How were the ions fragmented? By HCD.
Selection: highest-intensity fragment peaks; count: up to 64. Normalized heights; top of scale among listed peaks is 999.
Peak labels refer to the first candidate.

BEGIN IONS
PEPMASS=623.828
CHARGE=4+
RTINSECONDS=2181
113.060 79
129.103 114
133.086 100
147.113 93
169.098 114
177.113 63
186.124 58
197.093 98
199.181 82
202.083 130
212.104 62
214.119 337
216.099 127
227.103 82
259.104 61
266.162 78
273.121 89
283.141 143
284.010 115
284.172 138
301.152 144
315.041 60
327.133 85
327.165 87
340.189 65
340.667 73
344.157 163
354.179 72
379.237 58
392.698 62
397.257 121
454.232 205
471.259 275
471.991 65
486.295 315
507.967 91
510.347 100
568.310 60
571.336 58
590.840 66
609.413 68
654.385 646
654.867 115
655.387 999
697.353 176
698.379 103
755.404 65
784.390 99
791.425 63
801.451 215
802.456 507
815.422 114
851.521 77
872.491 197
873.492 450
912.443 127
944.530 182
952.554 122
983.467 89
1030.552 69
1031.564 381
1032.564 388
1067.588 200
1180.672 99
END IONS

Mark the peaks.
147.113 -> y1 +K | 284.172 -> y2 +H | 397.257 -> y3 +L | 510.347 -> y4 +L | 609.413 -> y5 +V | 851.521 -> y7 +NQ | 952.554 -> y8 +T | 1067.588 -> y9 +D | 1180.672 -> y10 +L | 590.840 -> y10++ | 654.867 -> y12++ +GA | 698.379 -> y13++ +S | 755.404 -> y14++ +N | 471.259 -> b4 | 568.310 -> b5 +P | 697.353 -> b6 +E | 784.390 -> b7 +S | 392.698 -> b7++ | 912.443 -> b8 +Q | 983.467 -> b9 +A | 129.103 -> y1-H2O | 266.162 -> y2-H2O | 340.189 -> b3-NH3 | 454.232 -> b4-NH3 | 340.667 -> b6-NH3++ | 216.099 -> int(SGA) | 259.104 -> int(NSG) | 273.121 -> int(ANS) | 327.133 -> int(DNP) | 344.157 -> int(TNQ)

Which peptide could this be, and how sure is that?
KIDNPESQANSGALDTNQVLLHK
How sure: firm
Alternative assignments: nothing close

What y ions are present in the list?
y1, y2, y3, y4, y5, y7, y8, y9, y10, y12, y13 and y14.

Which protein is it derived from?
Neurotrophin receptor-interacting factor homolog (ZNF274, Q96GC6), residues 421 to 443.

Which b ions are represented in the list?
b4, b5, b6, b7, b8 and b9.